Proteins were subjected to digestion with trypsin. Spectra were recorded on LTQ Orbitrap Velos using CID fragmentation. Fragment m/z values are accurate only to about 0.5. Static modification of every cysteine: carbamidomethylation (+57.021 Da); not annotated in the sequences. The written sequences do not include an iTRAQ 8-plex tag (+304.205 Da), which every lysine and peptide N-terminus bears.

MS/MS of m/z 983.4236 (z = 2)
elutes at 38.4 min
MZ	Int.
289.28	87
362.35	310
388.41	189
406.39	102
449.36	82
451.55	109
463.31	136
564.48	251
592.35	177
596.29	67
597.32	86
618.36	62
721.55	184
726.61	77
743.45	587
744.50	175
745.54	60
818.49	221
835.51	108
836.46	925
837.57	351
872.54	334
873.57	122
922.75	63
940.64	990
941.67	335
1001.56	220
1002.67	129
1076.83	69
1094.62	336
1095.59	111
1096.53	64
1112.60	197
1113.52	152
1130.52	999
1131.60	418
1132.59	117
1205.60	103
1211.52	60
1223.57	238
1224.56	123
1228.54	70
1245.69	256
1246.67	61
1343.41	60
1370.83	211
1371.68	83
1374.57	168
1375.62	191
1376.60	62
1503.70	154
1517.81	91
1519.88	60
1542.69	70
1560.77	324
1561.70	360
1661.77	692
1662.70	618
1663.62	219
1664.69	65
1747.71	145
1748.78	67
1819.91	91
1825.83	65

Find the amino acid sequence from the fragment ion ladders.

Neutral precursor mass: 1964.833 Da, from m/z 983.4236 at charge 2+.

y series, read from the C-terminus, starting from water plus a proton (19.018):
y2 289.28: +270.26 = a gap that fits N + R (order open)
y3 449.36: +160.08 = C(+57.02)
y4 596.29: +146.93 = F
y5 743.45: +147.16 = F
y6 872.54: +129.09 = E
y7 1001.56: +129.02 = E
y8 1130.52: +128.96 = E
y9 1245.69: +115.17 = D
y10 1374.57: +128.88 = E
y11 1503.70: +129.13 = E
y12 1560.77: +57.07 = G
From the final y ion to the whole peptide (MH+): 405.07 = T with the terminal +304.21

b ladder from the N-terminus, baseline proton = 1.007:
b1 406.39: +405.38 = T with the terminal +304.21
b2 463.31: +56.92 = G
b3 592.35: +129.04 = E
b4 721.55: +129.20 = E
b5 836.46: +114.91 = D
b7 1094.62: +258.16 = tentatively E + E
b8 1223.57: +128.95 = E
b9 1370.83: +147.26 = F
b10 1517.81: +146.98 = F
From the last b ion to the whole peptide (MH+, less water): 430.02 = an unresolved gap

The steps fix TGEEDEEEFFC{270.26}, where a mass stands for residues that they leave open.

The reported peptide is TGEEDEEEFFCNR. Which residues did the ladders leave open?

- NR: calculated 270.144, observed 270.26
The whole peptide comes to 1964.836 Da, against 1964.833 measured.

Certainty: almost certain, 99%
Fragment matches: 289.28 y2, 406.39 b1, 449.36 y3, 463.31 b2, 564.48 a3, 592.35 b3, 596.29 y4, 721.55 b4, 743.45 y5, 744.50 y5 isotope, 818.49 b5-H2O, 836.46 b5, 837.57 b5 isotope, 872.54 y6, 873.57 y6 isotope, 1001.56 y7, 1002.67 y7 isotope, 1094.62 b7, 1095.59 b7 isotope, 1112.60 y8-H2O, 1130.52 y8, 1131.60 y8 isotope, 1205.60 b8-H2O, 1223.57 b8, 1224.56 b8 isotope, 1228.54 y9-NH3, 1245.69 y9, 1246.67 y9 isotope, 1370.83 b9, 1371.68 b9 isotope, 1374.57 y10, 1503.70 y11, 1517.81 b10, 1542.69 y12-H2O, 1560.77 y12, 1561.70 y12 isotope